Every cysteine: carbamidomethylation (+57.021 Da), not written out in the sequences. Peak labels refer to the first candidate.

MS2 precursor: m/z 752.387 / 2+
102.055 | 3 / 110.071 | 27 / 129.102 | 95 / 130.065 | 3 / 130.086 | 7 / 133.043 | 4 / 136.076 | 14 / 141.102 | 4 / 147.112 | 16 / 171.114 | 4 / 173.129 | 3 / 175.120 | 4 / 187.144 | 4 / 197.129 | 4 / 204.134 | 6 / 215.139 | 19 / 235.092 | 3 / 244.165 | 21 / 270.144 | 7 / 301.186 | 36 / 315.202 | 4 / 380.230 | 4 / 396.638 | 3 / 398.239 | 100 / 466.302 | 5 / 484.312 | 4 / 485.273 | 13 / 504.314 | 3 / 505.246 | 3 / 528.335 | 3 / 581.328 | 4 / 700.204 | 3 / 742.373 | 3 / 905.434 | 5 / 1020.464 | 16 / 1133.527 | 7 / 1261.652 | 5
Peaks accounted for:
147.112 → y1
204.134 → y2
301.186 → y3
398.239 → y4
485.273 → y5
742.373 → y7
905.434 → y8
1020.464 → y9
1133.527 → y10
1261.652 → y11
484.312 → b4
129.102 → y1-H2O
130.086 → y1-NH3
380.230 → y4-H2O
466.302 → b4-H2O
581.328 → b5-H2O
102.055 → a1
215.139 → a2
136.076 → immonium Y
Candidate peptides:
1. ELKLDYQESPPGK - 0.99
Chemical formula: C67H106N16O23
Explained intensity: 77%
Cleavages seen: 10 of 12
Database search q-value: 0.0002
Species: Bos taurus
Order taken from the database: E1-L2, Q7-E8

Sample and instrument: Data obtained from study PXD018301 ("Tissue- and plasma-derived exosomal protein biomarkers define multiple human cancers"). The study's record names Homo sapiens and Mus musculus. The protein sample was treated with trypsin for digestion. The experiment used HCD for fragmentation.